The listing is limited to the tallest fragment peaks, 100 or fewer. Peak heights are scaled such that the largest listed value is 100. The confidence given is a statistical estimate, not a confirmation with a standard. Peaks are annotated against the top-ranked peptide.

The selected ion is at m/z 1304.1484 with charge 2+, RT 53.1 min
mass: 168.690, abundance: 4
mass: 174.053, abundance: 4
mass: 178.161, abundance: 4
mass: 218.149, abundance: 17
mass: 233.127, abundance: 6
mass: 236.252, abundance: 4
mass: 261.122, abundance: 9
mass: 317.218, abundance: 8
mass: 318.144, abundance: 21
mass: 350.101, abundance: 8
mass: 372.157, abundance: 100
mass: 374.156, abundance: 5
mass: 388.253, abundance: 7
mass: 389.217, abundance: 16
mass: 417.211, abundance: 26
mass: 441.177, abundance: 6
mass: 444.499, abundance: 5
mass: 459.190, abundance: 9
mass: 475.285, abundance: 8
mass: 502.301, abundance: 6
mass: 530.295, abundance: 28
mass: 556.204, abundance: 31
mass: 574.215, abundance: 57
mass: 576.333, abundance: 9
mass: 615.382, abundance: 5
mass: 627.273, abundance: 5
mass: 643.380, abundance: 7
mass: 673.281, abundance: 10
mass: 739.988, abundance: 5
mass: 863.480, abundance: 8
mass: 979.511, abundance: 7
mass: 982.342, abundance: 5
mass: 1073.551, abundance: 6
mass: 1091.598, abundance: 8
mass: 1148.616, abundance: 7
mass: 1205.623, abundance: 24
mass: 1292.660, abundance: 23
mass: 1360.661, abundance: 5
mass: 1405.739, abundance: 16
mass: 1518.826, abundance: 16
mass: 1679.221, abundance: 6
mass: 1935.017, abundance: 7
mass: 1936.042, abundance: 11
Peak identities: 218.149 is y2, 317.218 is y3, 388.253 is y4, 475.285 is y5, 576.333 is y6, 863.480 is y9, 1091.598 is y11, 1148.616 is y12, 1205.623 is y13, 1292.660 is y14, 1405.739 is y15, 1518.826 is y16, 1935.017 is y20, 372.157 is b3, 459.190 is b4, 574.215 is b5, 673.281 is b6, 441.177 is b4-H2O, 556.204 is b5-H2O, 233.127 is PY-CO internal, 261.122 is PY internal, 318.144 is PYG internal, 350.101 is M[Oxidation]SD internal, 417.211 is VPYG internal, 530.295 is PYGVL internal, 643.380 is PYGVLL internal
Match: [Gln->pyro-Glu]-QLM[Oxidation]SDVPYGVLLSGGLDSSITSAVAK
Reliability: probable, 90%
Formula: C114H187N27O40S | Share of listed intensity explained: 83% | Bond coverage: 16 of 25 | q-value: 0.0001 | Protein: asparagine synthase (glutamine-hydrolyzing) (Fjoh_2251, A5FHN9) | Residues: 223-248 | Precursor neutral mass: 2606.282 Da | Order not fixed by the main ion series: Q1-M3, P7-V10, L16-D17, S18-I20, A25-K26

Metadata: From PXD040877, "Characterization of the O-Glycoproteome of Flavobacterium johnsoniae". Source organism: Flavobacterium johnsoniae UW101. Experimental condition: strain: UW101; material: soluble fraction; extract: SDS-PAGE gel bands, trypsin digest. Proteolytic enzyme: trypsin. MS instrument: Orbitrap Fusion Lumos.